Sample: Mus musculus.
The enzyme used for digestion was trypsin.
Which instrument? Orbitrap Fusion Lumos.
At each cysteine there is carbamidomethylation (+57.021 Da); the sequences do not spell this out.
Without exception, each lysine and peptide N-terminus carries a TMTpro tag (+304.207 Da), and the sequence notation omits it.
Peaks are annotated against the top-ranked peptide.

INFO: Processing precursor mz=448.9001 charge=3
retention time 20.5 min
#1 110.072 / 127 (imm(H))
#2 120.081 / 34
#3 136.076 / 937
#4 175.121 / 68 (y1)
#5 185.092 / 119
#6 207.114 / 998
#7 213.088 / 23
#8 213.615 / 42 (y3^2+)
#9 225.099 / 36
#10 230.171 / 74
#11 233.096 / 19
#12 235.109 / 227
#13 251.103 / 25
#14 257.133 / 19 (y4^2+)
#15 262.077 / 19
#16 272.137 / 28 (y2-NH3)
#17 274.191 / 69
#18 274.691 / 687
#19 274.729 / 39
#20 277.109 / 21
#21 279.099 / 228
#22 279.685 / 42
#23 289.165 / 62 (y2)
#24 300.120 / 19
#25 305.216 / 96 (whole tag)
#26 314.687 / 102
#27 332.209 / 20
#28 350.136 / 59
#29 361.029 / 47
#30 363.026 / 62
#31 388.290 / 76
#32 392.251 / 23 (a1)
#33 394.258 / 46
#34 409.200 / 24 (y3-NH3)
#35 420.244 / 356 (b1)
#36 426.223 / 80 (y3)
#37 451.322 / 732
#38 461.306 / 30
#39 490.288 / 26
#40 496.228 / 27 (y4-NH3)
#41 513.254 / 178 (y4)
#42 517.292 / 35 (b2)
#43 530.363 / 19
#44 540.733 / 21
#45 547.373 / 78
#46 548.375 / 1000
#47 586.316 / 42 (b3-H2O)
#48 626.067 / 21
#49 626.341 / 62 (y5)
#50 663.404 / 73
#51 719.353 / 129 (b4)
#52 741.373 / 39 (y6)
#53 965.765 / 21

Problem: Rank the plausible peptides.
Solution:
  DPSDLSHNR: 0.99